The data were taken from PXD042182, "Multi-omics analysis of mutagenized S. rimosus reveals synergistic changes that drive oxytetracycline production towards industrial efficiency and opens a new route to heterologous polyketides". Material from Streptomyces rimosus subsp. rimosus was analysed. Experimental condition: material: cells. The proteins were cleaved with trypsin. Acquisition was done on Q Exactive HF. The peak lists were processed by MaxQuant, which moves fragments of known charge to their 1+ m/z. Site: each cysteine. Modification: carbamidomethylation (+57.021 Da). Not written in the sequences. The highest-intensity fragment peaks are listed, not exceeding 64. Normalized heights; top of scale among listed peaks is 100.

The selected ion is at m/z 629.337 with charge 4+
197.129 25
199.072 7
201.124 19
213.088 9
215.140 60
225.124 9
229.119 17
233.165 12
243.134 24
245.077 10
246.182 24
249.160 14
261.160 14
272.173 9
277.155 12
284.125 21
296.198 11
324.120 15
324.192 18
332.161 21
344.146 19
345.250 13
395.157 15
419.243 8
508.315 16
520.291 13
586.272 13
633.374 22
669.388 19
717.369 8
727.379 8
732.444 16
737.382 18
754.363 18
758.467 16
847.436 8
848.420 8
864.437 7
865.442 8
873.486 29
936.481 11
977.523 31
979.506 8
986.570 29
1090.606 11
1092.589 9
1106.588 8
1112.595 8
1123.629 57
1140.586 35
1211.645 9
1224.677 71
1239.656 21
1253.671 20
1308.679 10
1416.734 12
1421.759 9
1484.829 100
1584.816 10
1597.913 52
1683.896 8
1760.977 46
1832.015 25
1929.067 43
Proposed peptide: ELVEDPAYIFLTHIDHLYVVK
Assignment confidence: 99%
Elemental formula: C120H180N26O33; Calculated monoisotopic mass: 2513.3206 Da; Matched intensity: 65%; Bond coverage: 14 of 20; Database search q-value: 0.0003; Observed mass: 2513.319 Da; Order not shown by the fragments: E1-L2, V3-D5, D15-L17, V20-K21
Assigned peaks:
  201.124 VE-CO internal
  213.088 DP internal
  215.140 a2
  225.124 b2-H2O
  229.119 VE internal
  233.165 IF-CO internal
  243.134 b2
  245.077 ED internal
  246.182 y2
  249.160 YI-CO internal
  261.160 IF internal
  277.155 YI internal
  284.125 DPA internal
  324.192 b3-H2O
  332.161 PAY internal
  344.146 VED internal
  345.250 y3
  508.315 y4
  586.272 b5
  669.388 y11²⁺
  754.363 b7
  873.486 y7
  986.570 y8
  1123.629 y9
  1224.677 y10
  1484.829 y12
  1597.913 y13
  1760.977 y14
  1832.015 y15
  1929.067 y16